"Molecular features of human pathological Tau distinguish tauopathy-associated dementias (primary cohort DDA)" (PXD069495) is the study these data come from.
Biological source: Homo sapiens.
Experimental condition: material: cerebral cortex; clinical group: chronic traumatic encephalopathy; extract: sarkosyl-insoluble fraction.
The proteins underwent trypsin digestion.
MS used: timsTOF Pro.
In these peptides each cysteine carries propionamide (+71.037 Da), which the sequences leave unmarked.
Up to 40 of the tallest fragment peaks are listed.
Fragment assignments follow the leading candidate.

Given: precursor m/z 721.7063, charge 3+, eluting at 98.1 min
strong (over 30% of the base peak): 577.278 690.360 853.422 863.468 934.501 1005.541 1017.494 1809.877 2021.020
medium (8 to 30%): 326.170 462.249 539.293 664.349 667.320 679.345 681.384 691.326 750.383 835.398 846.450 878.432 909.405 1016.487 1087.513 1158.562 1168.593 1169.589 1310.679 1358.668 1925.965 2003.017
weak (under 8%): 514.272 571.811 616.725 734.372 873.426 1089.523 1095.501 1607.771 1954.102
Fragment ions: [(326.170, "internal PLD"), (462.249, "y(3)+"), (577.278, "y(4)+"), (690.360, "y(5)+"), (853.422, "y(6)+"), (1005.541, "b(10)+"), (1016.487, "y(7)+"), (1087.513, "y(8)+"), (1158.562, "y(9)+"), (1310.679, "b(13)+"), (1358.668, "y(11)+"), (2003.017, "y(17)-H2O+"), (2021.020, "y(17)+")]
Putative IDs: {"AAPLDSIHSLAAYYIDCIR": "99%"}
Chemical formula: C97H151N25O29S
Calculated monoisotopic mass: 2162.0830 Da
Intensity explained: 60%
Backbone bonds with an ion: 9 of 18
From protein: Fatty acid synthase (FASN, P49327)
Observed mass: 2162.097 Da